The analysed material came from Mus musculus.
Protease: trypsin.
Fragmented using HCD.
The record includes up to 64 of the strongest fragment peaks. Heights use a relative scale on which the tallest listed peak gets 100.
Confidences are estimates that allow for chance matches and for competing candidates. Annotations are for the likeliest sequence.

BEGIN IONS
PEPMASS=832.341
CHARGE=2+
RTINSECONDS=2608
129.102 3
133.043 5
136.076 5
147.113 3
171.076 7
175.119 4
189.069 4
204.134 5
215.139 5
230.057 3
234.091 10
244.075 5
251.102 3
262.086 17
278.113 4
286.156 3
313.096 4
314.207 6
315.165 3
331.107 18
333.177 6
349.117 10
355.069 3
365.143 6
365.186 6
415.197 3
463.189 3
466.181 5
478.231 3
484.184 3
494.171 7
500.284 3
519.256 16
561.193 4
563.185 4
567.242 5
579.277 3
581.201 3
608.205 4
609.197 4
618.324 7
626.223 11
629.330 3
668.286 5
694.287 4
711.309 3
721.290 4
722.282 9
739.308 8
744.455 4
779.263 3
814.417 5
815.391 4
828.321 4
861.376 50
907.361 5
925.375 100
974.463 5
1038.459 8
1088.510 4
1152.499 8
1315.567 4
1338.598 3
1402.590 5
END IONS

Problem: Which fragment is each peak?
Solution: 147.113 is y1 +K; 365.186 is y3 +M(ox)A; 567.242 is y5 +SD; 668.286 is y6 +T; 828.321 is y7 +C(cam); 925.375 is y8 +P; 463.189 is y8^2; 1038.459 is y9 +I; 1152.499 is y10 +N; 1315.567 is y11 +Y; 1402.590 is y12 +S; 262.086 is b2 +C(cam)T; 349.117 is b3 +S; 626.223 is b5 +YN; 739.308 is b6 +I; 129.102 is y1-18; 861.376 is y8-64; 907.361 is y8-18; 974.463 is y9-64; 1338.598 is y12-64; 244.075 is b2-18; 331.107 is b3-18; 494.171 is b4-18; 608.205 is b5-18; 609.197 is b5-17; 721.290 is b6-18; 722.282 is b6-17; 133.043 is a1; 234.091 is a2; 711.309 is a6; 251.102 is SY internal; 278.113 is YN internal; 365.143 is SYN internal; 478.231 is SYNI internal; 561.193 is PC(cam)TSD internal; 136.076 is imm(Y)

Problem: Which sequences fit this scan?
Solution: C(cam)TSYNIPC(cam)TSDM(ox)AK
How sure: very strong, 99%

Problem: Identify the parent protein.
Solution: SEC24 homolog C, COPII coat complex component (Sec24c, G3X972), residues 378 to 391.

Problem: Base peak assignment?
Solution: You are looking at y8 at m/z 925.375, which corresponds to the last 8 residues (PCTSDMAK), charge 1+.

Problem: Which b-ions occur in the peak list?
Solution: b2, b3, b5 and b6.

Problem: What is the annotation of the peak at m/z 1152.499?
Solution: m/z 1152.499 is y10: the last 10 residues (NIPCTSDMAK), charge 1+.